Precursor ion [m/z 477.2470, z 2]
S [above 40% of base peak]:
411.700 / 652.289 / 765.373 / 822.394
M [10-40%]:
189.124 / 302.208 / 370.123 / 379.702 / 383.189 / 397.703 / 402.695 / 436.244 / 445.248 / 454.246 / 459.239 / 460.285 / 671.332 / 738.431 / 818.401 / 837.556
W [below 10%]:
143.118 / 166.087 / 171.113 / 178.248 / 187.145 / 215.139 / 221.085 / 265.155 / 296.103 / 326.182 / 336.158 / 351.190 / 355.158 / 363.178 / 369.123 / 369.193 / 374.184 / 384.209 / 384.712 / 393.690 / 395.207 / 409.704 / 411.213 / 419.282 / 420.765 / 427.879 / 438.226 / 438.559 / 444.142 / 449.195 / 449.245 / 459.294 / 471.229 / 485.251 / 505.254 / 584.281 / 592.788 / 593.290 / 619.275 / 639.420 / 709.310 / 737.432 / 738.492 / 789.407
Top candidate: GRGSFM[Oxidation]LGL
Probability correct: 99%
Modifications: oxidation on M6; Elemental formula: C41H68N12O12S; Calculated monoisotopic mass: 952.4800 Da; Explained intensity: 47%; Bonds covered: 4 of 8; From protein: COP9 signalosome complex subunit 5 (COPS5, Q92905); Organism: Homo sapiens; Neutral mass: 952.479 Da; Stretches of unproven order: G1-F5
Identified fragments:
  189.12 y2
  302.21 y3
  449.25 y4
  505.25 b5
  652.29 b6
  765.37 b7
  383.19 b7++
  822.39 b8
  411.70 b8++
  171.11 y2-H2O
  374.18 b7-H2O++
  402.70 b8-H2O++
  445.25 parent-CH4SO++

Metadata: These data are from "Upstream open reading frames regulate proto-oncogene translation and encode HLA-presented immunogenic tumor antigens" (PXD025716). The sample was obtained from Homo sapiens. The sample: material: CD34-enriched hematopoietic progenitor cells from mobilized blood; clinical group: benign (no hematological malignancy); extract: HLA class I peptides (W6/32 immunoaffinity); method: nano-LC-MS/MS, Orbitrap Fusion Lumos, CID, positive. Digestion: none; peptides measured without protease treatment. Fragmentation type: CID.